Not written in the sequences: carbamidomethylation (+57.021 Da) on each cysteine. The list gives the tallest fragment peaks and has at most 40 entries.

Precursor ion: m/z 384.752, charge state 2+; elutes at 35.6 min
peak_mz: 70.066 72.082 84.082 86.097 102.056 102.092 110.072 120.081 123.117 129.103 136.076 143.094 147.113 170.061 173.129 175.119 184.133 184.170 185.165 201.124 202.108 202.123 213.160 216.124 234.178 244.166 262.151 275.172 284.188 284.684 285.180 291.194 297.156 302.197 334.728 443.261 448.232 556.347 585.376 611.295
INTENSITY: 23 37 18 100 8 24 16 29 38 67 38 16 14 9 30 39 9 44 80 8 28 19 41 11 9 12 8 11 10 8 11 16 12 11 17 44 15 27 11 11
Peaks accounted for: y1 (147.113), y2 (275.172), y4 (443.261), y5 (556.347), b2 (213.160), y1-H2O (129.103), a2 (185.165), internal PAQ (297.156), Imm-P (70.066), Imm-V (72.082), Imm-K-NH3 (84.082), Imm-L/I (86.097)
Assignment: LVLPAQK (confidence 95%)
Theoretical neutral mass: 767.4905 Da
Share of listed intensity explained: 49%
Backbone bonds with an ion: 4 of 6
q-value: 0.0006
Protein: Egl nine homolog 1 (Partial) (Esi_0046_0008, D7G1S8)
Protein positions: 74-80
Taxon: Ectocarpus siliculosus
Observed mass: 767.489 Da
Order not fixed by the main ion series: L1-V2, P4-A5

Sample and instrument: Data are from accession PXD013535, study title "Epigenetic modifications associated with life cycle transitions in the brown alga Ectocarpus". Organism of origin: Ectocarpus siliculosus. The sample: strain: Ec32; material: histones from isolated nuclei; extract: acid-extracted histones, SDS-PAGE gel band, protease digest. Proteolysis was carried out with trypsin. Instrument: Q Exactive HF-X; fragmentation: HCD.